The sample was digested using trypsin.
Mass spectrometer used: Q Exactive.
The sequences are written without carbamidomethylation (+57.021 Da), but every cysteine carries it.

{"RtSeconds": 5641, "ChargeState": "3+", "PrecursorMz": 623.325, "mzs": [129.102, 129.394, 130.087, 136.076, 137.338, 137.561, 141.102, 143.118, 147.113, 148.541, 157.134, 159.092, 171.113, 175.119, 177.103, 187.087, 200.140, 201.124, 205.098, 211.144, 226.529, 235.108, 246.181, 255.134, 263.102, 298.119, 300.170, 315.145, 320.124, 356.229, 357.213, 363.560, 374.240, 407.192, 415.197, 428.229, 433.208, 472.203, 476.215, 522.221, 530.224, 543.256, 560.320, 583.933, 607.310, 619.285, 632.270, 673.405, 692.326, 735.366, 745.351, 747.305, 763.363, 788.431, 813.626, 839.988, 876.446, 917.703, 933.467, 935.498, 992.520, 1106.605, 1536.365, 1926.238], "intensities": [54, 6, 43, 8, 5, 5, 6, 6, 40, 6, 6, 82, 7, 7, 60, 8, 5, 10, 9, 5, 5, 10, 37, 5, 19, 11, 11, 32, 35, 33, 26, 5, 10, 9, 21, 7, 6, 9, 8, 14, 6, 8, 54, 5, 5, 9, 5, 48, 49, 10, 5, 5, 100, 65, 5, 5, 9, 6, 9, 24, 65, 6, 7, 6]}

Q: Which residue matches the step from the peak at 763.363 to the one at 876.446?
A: Difference 113.083, in line with leucine or isoleucine (L/I) (residue mass 113.084).

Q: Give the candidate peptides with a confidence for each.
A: KYDDIGALGFDLWQVK
Assignment confidence: 99%

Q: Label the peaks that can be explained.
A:
y1: 147.113
y2: 246.181
y3: 374.240
y4: 560.320
y5: 673.405
y6: 788.431
y7: 935.498
y8: 992.520
b3: 407.192
b4: 522.221
b6: 692.326
b7: 763.363
b8: 876.446
b9: 933.467
y1-18: 129.102
y1-17: 130.087
y3-18: 356.229
y3-17: 357.213
b7-18: 745.351
a7: 735.366
internal IG-28: 143.118
internal IG: 171.113
internal GF-28: 177.103
internal GF: 205.098
internal FD-28: 235.108
internal FD: 263.102
internal LW: 300.170
internal WQ: 315.145
internal GFD: 320.124
internal DLW: 415.197
internal LWQ: 428.229
internal LGFD: 433.208
internal DLWQ: 543.256
Y immonium: 136.076
W immonium: 159.092

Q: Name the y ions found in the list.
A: y1, y2, y3, y4, y5, y6, y7 and y8.

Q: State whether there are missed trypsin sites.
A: 1, C-terminal to K1.